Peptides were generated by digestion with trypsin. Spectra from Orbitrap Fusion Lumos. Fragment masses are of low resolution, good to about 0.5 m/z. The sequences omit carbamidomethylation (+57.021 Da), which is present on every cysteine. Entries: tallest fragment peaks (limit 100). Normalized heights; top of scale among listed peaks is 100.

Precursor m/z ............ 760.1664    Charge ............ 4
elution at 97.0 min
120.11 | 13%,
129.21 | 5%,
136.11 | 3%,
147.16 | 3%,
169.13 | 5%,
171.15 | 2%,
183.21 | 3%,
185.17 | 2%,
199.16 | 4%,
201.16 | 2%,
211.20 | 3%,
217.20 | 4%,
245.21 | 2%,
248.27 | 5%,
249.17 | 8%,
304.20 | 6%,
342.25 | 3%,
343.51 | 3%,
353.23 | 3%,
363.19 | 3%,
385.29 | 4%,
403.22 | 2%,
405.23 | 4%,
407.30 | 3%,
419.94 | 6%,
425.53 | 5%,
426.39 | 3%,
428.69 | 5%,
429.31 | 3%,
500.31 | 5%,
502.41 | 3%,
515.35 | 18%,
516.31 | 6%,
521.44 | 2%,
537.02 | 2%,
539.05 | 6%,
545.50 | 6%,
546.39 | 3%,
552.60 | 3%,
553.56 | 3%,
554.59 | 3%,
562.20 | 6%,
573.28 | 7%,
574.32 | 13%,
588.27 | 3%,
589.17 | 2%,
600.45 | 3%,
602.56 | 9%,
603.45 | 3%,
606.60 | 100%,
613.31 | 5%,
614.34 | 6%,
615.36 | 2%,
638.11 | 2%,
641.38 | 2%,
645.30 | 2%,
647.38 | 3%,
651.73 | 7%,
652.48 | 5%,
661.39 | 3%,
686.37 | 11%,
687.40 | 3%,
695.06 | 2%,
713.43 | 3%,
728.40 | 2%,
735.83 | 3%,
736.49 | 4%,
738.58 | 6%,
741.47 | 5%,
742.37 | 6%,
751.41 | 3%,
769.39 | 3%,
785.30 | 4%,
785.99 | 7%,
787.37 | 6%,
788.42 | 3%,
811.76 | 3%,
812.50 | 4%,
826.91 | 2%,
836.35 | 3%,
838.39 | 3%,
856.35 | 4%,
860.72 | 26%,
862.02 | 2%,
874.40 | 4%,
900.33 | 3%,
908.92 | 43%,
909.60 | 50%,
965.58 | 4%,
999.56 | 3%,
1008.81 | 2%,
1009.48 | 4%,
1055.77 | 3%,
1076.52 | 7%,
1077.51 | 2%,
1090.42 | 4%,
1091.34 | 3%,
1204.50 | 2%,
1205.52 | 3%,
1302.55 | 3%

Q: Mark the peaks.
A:
120.11  imm(F)
147.16  y1
249.17  b2
363.19  b3
515.35  y5
516.31  y5 M+1
573.28  b5
574.32  y16+++
602.56  b11-H2O++ or y11++
606.60  y17+++
614.34  y6
615.36  y6 M+1
686.37  b6
687.40  b6 M+1
713.43  y7
738.58  y14++
769.39  b7-H2O
787.37  b7
788.42  b7 M+1
860.72  y16++
874.40  b8
908.92  y17++
965.58  y18++
1076.52  y10
1077.51  y10 M+1

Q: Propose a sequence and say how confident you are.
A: M(+15.99)TNPLLTSFSLPPFSAIKPEHVVPAVTK
Match confidence: very high
Lower-ranked matches: n/a

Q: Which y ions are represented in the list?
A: y1, y5, y6, y7, y10, y14, y16, y17 and y18.

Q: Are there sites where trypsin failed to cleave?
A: Zero missed sites.

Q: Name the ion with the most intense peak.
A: The peak at m/z 606.60 belongs to y17+++, i.e. the last 17 residues (PPFSAIKPEHVVPAVTK), charge 3+.

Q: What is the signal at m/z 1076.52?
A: m/z 1076.52 is identified as y10, representing the last 10 residues (PEHVVPAVTK), charge 1+.